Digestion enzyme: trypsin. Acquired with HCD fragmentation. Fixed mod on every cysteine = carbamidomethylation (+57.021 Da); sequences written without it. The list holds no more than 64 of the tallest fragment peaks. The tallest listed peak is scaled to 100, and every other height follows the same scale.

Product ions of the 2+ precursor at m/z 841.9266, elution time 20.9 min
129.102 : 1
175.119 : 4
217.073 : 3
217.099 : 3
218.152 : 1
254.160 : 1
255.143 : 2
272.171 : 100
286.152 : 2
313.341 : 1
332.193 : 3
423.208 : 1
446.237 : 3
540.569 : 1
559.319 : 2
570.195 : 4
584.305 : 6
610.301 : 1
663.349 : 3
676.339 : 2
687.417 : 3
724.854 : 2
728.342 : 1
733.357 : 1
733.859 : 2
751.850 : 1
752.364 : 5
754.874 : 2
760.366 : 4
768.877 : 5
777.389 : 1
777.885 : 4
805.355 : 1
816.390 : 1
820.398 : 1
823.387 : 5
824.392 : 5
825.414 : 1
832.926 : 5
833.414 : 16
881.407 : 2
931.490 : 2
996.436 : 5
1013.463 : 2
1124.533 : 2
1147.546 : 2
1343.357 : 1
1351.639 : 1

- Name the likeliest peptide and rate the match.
  REHLTDEDKLNNAK
Estimated confidence: 0.99

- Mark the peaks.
  833.414 = prec-NH3++, 752.364 = b6+, 832.926 = prec-H2O++, 996.436 = b8+, 768.877 = b13++, 760.366 = b13-NH3++, 687.417 = y6+, 446.237 = y4+, 332.193 = y3+, 676.339 = b11++, 754.874 = y13-H2O++, 733.859 = b12++ isotope, 1124.533 = b9+, 931.490 = y8+, 724.854 = b12-NH3++, 559.319 = y5+, 286.152 = b2+, 1147.546 = y10+, 881.407 = b7+, 733.357 = b12++, 129.102 = y1-H2O+, 1351.639 = b11+, 610.301 = b10-H2O++, 423.208 = b3+, 218.152 = y2+

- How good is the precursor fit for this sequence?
  m/z calculated: 841.9265. Resulting error: +0.2 ppm.

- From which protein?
  Plastin-1 (Pls1, Q3V0K9), residues 573 to 586.

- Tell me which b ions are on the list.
  b2, b3, b6, b7, b8, b9, b11, b12 and b13.